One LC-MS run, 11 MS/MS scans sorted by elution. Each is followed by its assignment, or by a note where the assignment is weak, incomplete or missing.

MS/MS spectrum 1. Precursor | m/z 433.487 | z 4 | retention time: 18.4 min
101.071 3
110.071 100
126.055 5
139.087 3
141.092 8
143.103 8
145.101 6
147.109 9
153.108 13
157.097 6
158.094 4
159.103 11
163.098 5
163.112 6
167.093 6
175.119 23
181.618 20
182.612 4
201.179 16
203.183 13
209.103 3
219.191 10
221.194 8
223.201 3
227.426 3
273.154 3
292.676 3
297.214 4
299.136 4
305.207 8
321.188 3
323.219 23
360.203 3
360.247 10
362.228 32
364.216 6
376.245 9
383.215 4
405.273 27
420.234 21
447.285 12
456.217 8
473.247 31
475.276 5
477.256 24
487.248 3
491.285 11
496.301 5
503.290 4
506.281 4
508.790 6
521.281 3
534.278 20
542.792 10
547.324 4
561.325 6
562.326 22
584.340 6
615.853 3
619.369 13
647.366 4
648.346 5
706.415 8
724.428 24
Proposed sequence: no confident match

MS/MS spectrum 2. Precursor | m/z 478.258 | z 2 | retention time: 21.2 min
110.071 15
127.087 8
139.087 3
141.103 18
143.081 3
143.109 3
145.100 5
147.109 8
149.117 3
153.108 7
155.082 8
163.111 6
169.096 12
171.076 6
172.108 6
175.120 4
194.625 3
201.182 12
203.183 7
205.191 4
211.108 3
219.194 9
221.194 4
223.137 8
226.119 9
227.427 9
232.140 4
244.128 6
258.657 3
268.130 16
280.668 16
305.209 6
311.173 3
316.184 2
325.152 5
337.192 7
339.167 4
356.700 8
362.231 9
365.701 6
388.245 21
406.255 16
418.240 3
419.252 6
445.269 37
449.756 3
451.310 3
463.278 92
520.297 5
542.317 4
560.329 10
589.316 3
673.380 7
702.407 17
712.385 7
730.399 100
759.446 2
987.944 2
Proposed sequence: unidentified

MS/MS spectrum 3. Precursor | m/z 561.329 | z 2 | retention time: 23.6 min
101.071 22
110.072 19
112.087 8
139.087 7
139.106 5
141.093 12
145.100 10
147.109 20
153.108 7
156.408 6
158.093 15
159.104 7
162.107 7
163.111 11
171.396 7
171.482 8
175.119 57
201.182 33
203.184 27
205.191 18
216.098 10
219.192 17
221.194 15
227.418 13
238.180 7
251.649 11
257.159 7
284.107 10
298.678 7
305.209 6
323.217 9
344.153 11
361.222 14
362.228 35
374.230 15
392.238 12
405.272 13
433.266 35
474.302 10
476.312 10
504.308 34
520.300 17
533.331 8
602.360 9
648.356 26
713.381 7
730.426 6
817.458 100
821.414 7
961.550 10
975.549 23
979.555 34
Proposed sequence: (itraq8)-SQQISVR
Confidence: 0.75
Identified fragments: 101.071 [imm. Q], 112.087 [imm. R-NH3], 158.093 [y_1-NH3], 175.119 [y_1], 257.159 [y_2-NH3], 361.222 [y_3], 392.238 [b_1], 474.302 [y_4], 520.300 [b_2], 602.360 [y_5], 648.356 [b_3], 713.381 [y_6-NH3], 730.426 [y_6]

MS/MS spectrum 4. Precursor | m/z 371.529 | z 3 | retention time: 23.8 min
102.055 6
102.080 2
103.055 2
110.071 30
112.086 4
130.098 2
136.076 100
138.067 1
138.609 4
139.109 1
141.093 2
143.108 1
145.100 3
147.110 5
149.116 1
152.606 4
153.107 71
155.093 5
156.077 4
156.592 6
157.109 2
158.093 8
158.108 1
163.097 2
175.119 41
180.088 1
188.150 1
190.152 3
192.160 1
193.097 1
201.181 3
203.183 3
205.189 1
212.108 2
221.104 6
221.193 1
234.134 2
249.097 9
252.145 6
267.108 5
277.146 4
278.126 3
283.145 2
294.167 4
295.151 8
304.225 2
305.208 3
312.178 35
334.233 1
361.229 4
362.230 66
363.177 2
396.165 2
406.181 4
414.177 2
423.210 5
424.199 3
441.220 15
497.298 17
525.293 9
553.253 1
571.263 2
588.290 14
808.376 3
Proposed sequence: no confident match

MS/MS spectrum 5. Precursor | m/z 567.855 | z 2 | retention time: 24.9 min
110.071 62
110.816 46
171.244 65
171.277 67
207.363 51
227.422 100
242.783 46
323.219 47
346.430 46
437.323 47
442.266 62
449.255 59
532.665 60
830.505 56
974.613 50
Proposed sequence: no peptide assigned

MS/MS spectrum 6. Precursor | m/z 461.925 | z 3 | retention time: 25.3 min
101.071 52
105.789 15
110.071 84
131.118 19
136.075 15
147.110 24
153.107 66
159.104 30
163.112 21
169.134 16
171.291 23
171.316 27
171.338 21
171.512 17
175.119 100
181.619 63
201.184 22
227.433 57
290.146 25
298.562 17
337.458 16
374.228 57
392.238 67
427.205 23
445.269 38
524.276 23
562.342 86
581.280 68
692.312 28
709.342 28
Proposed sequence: (itraq8)-SAVLQGPHDR
Confidence: 0.95
PTMs: an iTRAQ 8-plex tag on the N-terminus
Stretches of unproven order: A2-V3, G6-P7
Identified fragments: 101.071 [imm. Q], 110.071 [imm. H], 175.119 [y_1], 290.146 [y_2], 392.238 [b_1], 427.205 [y_3], 445.269 [b_2-H2O], 562.342 [b_3], 581.280 [y_5], 692.312 [y_6-NH3], 709.342 [y_6]

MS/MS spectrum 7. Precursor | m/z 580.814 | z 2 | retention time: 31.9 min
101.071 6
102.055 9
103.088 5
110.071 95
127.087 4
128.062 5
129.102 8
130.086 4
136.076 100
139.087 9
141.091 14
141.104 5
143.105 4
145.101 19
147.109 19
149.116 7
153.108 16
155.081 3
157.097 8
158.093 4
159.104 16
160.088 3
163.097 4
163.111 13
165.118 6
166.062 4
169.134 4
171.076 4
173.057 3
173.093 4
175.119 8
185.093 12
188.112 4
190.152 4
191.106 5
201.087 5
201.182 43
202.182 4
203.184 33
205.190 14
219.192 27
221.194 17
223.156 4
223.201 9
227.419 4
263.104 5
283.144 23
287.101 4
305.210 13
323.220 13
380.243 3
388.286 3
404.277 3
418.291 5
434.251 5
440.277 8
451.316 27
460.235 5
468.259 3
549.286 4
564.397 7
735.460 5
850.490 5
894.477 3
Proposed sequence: no reliable match

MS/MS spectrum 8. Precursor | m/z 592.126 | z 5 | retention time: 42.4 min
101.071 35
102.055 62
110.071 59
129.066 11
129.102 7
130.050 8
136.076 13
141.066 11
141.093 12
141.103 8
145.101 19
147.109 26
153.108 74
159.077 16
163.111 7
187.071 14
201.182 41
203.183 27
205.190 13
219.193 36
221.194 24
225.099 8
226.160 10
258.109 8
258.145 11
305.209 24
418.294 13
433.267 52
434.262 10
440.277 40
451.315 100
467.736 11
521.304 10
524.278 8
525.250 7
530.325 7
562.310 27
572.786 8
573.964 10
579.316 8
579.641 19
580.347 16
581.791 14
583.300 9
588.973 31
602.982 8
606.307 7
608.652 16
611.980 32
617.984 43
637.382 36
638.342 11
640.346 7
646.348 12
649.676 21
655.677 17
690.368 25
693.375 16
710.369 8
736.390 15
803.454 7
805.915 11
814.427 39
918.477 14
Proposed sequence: unknown

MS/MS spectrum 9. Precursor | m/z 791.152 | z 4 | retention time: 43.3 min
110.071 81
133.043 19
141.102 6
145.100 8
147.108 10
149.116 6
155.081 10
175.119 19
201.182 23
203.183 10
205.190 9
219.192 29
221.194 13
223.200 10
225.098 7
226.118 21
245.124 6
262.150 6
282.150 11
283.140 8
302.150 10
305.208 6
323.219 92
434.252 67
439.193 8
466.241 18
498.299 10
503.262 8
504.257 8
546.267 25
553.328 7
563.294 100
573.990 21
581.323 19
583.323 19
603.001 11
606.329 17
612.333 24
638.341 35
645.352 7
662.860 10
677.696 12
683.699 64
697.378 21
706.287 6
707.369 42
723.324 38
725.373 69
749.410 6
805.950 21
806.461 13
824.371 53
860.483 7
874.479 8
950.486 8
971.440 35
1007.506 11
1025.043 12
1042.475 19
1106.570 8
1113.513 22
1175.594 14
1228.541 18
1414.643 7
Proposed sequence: unidentified

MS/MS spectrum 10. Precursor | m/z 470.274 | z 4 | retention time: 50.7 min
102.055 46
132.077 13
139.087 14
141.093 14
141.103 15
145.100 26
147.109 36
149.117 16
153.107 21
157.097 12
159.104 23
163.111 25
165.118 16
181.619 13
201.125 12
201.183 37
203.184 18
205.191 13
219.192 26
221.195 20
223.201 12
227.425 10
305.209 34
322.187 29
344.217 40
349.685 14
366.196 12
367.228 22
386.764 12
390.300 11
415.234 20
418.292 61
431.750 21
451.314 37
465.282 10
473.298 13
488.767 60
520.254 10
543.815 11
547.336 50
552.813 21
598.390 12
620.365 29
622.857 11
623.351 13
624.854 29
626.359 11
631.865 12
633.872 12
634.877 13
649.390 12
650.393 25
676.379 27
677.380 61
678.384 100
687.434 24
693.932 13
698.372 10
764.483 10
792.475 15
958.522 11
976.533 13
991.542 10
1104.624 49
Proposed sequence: unidentified

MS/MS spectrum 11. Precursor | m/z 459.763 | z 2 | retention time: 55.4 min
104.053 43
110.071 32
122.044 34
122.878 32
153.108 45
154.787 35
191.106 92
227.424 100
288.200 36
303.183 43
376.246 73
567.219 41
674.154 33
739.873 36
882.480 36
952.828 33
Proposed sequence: no reliable match

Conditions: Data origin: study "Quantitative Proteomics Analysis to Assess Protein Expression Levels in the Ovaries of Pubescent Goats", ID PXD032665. Organism: Capra hircus. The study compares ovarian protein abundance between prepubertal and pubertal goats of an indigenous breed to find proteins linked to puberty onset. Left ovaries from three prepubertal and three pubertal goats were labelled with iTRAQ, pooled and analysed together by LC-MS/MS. The sample: strain: Anhui white goat; material: ovary; itraq mix: prepubertal and pubertal ovaries. The proteins underwent trypsin digestion. Spectra were acquired on Q Exactive HF.